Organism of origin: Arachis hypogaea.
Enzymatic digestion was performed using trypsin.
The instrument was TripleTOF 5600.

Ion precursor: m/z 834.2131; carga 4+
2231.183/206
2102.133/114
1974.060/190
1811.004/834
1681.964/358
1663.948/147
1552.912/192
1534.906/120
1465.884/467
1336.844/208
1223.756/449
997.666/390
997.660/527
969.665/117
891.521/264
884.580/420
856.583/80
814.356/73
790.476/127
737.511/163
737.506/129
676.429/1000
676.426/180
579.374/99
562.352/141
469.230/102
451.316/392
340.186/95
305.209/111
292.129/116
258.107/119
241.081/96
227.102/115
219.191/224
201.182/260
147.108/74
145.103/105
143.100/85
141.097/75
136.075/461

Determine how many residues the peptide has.
The peptide is 20 residues long.

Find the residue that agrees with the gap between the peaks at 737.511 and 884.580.
For a gap of 147.069, the match is phenylalanine (F), with residue mass 147.068.

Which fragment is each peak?
451.316  y1 +K[iTRAQ8plex]
579.374  y2 +Q
676.429  y3 +P
790.476  y4 +N
891.521  y5 +T
737.511  b1 +[iTRAQ8plex]-K[iTRAQ8plex]
884.580  b2 +F
997.666  b3 +L
1223.756  b5 +PE
1336.844  b6 +L
1465.884  b7 +E
1552.912  b8 +S
1681.964  b9 +E
1811.004  b10 +E
1974.060  b11 +Y
2102.133  b12 +Q
2231.183  b13 +E
562.352  y2-NH3
1534.906  b8-H2O
1663.948  b9-H2O
856.583  a2
969.665  a3
227.102  internal-PE
258.107  internal-QE
292.129  internal-YQ
340.186  internal-LPE
469.230  internal-PELE
136.075  imm(Y)
305.209  cleaved tag

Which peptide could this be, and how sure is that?
  [iTRAQ8plex]-K[iTRAQ8plex]FLPELESEEYQELVTNPQK[iTRAQ8plex] - 0.99

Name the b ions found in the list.
b1, b2, b3, b5, b6, b7, b8, b9, b10, b11, b12 and b13.

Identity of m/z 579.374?
m/z 579.374 is identified as y2, representing the last 2 residues (QK), charge 1+.

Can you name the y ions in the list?
y1, y2, y3, y4 and y5.

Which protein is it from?
Lipoxygenase (Ahy_A09g045487, A0A445BMH5), residues 742 to 761; it is shared, with other genes numbering 3.